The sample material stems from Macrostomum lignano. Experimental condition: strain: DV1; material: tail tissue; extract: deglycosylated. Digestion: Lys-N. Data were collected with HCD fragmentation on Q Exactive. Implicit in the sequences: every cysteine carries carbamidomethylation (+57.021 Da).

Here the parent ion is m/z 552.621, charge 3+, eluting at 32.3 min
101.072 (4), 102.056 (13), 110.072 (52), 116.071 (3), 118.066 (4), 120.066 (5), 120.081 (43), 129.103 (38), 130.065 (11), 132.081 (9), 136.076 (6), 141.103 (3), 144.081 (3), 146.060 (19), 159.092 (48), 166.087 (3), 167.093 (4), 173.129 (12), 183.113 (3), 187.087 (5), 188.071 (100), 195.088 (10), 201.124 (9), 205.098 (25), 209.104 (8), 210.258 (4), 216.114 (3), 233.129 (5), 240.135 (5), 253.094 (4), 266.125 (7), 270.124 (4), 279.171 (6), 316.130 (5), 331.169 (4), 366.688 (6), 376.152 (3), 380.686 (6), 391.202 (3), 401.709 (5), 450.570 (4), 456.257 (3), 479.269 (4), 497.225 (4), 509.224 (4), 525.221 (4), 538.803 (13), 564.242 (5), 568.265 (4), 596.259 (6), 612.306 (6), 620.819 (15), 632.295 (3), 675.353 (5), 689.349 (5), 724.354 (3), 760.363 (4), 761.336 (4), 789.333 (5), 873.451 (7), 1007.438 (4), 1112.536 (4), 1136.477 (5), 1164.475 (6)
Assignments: nothing assigned
Match: unassigned
Measured neutral mass: 1654.841 Da